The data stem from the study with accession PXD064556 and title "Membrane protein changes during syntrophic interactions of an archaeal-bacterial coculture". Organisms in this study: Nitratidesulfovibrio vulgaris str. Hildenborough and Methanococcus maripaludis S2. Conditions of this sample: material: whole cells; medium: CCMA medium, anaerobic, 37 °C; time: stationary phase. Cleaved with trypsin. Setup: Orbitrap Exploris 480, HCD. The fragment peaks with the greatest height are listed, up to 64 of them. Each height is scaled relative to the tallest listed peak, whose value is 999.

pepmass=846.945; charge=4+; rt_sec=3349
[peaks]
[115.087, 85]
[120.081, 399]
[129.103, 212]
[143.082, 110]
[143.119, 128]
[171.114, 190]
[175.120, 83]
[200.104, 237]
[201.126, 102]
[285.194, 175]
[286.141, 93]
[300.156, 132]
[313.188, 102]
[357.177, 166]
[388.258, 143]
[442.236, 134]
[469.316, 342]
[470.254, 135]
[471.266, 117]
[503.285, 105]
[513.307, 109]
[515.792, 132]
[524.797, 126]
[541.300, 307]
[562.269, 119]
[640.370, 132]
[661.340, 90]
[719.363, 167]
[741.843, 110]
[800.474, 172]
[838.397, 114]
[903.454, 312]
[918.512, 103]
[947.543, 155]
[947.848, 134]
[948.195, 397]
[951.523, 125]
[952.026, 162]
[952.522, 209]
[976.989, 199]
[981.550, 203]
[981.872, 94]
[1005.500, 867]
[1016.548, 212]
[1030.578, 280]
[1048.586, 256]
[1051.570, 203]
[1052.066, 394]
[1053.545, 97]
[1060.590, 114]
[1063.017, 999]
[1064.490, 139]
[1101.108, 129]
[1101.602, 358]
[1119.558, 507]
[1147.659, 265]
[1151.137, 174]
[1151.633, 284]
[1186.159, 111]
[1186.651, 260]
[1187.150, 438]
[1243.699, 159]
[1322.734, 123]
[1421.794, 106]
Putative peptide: KLNIPSFFTVLDGFIPLTSMSELDEQMRR (prob. 90%)
Mods: none
Chemical formula: C152H242N38O45S2
Backbone bonds with an ion: 12 of 28
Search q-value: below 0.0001
Organism: Nitratidesulfovibrio vulgaris
Measured neutral mass: 3383.751 Da
Annotation:
immonium F: 120.081
y1: 175.120
internal-TV: 201.126
internal-LDG: 286.141
b4: 469.316
b9-H2O 2+: 515.792
b9 2+: 524.797
y5: 719.363
y12 2+: 741.843
b7: 800.474
y14-NH3 2+: 838.397
y15 2+: 903.454
b8: 947.543
y16 2+: 976.989
y17 2+: 1005.500
b9-H2O: 1030.578
b9: 1048.586
y18 2+: 1063.017
y19 2+: 1119.558
b10: 1147.659